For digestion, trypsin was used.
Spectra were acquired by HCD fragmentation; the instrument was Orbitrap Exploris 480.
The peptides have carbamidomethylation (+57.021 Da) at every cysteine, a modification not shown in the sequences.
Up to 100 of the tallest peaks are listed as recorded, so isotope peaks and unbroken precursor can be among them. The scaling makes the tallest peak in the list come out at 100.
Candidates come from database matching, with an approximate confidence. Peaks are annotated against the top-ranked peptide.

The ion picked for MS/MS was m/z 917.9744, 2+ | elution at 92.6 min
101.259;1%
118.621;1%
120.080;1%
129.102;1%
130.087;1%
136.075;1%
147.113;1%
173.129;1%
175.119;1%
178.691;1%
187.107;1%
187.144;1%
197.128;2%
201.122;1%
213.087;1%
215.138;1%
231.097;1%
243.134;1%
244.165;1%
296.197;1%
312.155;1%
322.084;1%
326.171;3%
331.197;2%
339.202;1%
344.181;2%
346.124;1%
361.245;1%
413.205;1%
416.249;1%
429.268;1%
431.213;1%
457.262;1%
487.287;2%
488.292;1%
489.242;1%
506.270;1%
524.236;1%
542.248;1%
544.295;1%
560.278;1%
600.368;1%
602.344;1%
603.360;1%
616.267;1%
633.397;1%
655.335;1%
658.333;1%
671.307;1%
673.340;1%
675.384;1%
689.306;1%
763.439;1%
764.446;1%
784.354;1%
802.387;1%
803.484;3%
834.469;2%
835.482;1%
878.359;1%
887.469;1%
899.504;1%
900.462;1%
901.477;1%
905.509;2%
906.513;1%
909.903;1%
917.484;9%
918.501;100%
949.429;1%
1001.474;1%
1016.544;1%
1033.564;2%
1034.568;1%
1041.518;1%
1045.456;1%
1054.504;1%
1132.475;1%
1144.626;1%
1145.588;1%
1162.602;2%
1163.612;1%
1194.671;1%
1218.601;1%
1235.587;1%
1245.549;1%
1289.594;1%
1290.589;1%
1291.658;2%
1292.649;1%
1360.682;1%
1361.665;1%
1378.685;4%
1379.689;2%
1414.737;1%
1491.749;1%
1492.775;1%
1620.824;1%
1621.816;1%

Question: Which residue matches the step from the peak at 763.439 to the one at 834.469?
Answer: The observed gap, 71.030, agrees with the residue mass of alanine (A), 71.037.

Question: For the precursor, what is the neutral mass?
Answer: Computed: 1833.934 Da. Method: (m/z − 1.00728) × 2.

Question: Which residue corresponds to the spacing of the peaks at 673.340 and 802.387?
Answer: Gap 129.047: glutamate (E), residue mass 129.043.

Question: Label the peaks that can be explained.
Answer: 147.113 y1 +K, 244.165 y2 +P, 331.197 y3 +S, 487.287 y5 +GV, 600.368 y6 +I, 763.439 y7 +Y, 834.469 y8 +A, 905.509 y9 +A, 1033.564 y10 +Q, 1162.602 y11 +E, 1291.658 y12 +E, 1378.685 y13 +S, 1491.749 y14 +L, 1620.824 y15 +E, 215.138 b2 +LT, 344.181 b3 +E, 457.262 b4 +L, 544.295 b5 +S, 673.340 b6 +E, 802.387 b7 +E, 1001.474 b9 +QA, 1235.587 b11 +AY, 129.102 y1-H2O, 130.087 y1-NH3, 1016.544 y10-NH3, 1145.588 y11-NH3, 1360.682 y13-H2O, 1361.665 y13-NH3, 197.128 b2-H2O, 326.171 b3-H2O, 655.335 b6-H2O, 1054.504 b10-H2O, 187.144 a2, 429.268 a4, 173.129 LS-CO internal, 187.107 VS internal, 201.122 LS internal, 213.087 TE-H2O internal, 231.097 TE internal, 243.134 EL internal, 346.124 SEE internal, 431.213 TELS internal, 136.075 imm. Y, 488.292 y5 13C, 764.446 y7 13C, 906.513 y9 13C, 1034.568 y10 13C, 1163.612 y11 13C, 1379.689 y13 13C, 1621.816 y15 13C

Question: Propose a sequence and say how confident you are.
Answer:
* LTELSEEQAAYIGVSPK 0.99

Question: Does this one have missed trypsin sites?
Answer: No.

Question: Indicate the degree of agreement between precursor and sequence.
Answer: The expected m/z is 917.9753, making the error -1.0 ppm.

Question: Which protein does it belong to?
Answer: Adenosylhomocysteinase (ahcY, Q1MNC6, Rhizobium johnstonii), residues 440 to 456; the same sequence is also encoded elsewhere (other genes: 1).

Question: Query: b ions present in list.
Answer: b2, b3, b4, b5, b6, b7, b9 and b11.